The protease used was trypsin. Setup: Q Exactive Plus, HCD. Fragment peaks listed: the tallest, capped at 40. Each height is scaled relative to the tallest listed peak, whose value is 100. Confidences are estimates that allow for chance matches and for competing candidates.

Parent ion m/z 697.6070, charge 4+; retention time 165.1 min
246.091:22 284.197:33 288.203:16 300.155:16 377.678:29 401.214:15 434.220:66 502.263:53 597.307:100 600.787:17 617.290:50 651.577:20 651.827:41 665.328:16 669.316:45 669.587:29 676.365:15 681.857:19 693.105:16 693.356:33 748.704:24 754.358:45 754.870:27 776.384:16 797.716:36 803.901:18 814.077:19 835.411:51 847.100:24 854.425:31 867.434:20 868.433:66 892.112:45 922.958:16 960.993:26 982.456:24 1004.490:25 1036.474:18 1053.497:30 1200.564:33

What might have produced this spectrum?
IAVLM(ox)HVYHTVAVHFADLHDTPER
Confidence in the match: very strong

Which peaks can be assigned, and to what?
b3 at 284.197 | int(ADL) at 300.155 | y6^2 at 377.678 | y3 at 401.214 | y7^2 at 434.220 | y4 at 502.263 | y10^2 at 600.787 | y5 at 617.290 | y22^4 at 651.577 | y22^4 13C at 651.827 | y11^2 at 669.316 | b12^2 at 676.365 | parent-H2O^4 at 693.105 | parent-NH3^4 at 693.356 | y19^3 at 748.704 | y20^3 at 797.716 | y14^2 at 803.901 | y21^3 at 835.411 | y15^2 at 854.425 | y7 at 867.434 | y22^3 at 868.433 | y23^3 at 892.112 | y16^2 at 922.958 | b17^2 at 960.993 | y8 at 982.456 | y17^2 at 1004.490 | y9-NH3 at 1036.474 | y9 at 1053.497 | y10 at 1200.564